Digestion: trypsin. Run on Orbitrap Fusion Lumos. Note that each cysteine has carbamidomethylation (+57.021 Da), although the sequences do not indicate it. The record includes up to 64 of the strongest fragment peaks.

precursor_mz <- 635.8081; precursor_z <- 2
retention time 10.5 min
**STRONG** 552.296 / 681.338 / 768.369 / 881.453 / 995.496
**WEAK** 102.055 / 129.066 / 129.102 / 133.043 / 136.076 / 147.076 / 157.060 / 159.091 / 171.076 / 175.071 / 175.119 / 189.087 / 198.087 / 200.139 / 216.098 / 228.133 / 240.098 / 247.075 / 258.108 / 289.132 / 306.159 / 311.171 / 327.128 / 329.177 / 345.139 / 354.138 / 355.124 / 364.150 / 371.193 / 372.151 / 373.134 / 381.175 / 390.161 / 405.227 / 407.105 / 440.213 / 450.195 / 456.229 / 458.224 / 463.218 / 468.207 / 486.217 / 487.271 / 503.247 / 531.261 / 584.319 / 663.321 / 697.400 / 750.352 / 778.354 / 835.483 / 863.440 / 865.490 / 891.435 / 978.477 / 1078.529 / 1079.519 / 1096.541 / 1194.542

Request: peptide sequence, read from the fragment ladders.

With a charge of 2+, the precursor at m/z 635.8081 amounts to 1269.602 Da as a neutral molecule.

y series, C-terminal residue first, counted from water plus a proton (19.018):
y1 175.119: +156.101 = R
y2 306.159: +131.040 = M
y3 405.227: +99.068 = V
y4 552.296: +147.069 = F
y5 681.338: +129.042 = E
y6 768.369: +87.031 = S
y7 881.453: +113.084 = L/I
y8 995.496: +114.043 = N
y9 1096.541: +101.045 = T
Step from the last y ion to MH+: 174.07 = maybe S + S

b ions: N-terminus first, starting mass one proton (1.007):
b2 175.071: +174.064 = maybe S + S
b4 390.161: +215.090 = a mass that would fit N + T, or Q + S
b5 503.247: +113.086 = L/I

So far the sequence reads {174.064}TNLSEFVMR, with masses in place of the unread parts. Any L could be I.

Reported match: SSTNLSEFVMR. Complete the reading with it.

- SS: calculated 174.064, observed 174.064
Peptide mass: 1269.602 Da (calculated).

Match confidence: 0.99
Explained peaks: {"175.119": "y1", "306.159": "y2", "405.227": "y3", "552.296": "y4", "681.338": "y5", "768.369": "y6", "881.453": "y7", "995.496": "y8", "1096.541": "y9", "175.071": "b2", "390.161": "b4", "503.247": "b5", "289.132": "y2-NH3", "663.321": "y5-H2O", "750.352": "y6-H2O", "863.440": "y7-H2O", "978.477": "y8-NH3", "1078.529": "y9-H2O", "1079.519": "y9-NH3", "157.060": "b2-H2O", "258.108": "b3-H2O", "372.151": "b4-H2O", "373.134": "b4-NH3", "486.217": "b5-NH3", "147.076": "a2", "171.076": "int(ST-H2O)", "189.087": "int(ST)", "198.087": "int(TN-H2O)", "200.139": "int(NL-CO)", "216.098": "int(TN)", "228.133": "int(NL)", "364.150": "int(SEF)", "463.218": "int(SEFV)", "102.055": "immonium E"}